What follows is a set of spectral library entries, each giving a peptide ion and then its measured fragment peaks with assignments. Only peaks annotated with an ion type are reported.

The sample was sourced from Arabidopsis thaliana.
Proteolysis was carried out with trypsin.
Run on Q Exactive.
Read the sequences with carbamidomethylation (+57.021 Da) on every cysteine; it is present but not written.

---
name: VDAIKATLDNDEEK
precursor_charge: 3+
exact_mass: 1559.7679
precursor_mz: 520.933
masses: [581.781, 634.271, 673.841, 731.361, 749.300, 862.394, 963.435, 1034.468, 1162.569]
heights: [0.536, 0.215, 0.262, 0.721, 0.229, 0.268, 0.507, 1.000, 0.537]
assignment: ["y10^2", "y5", "y12^2", "y13^2", "y6", "y7", "y8", "y9", "y10"]
Reliability: 0.99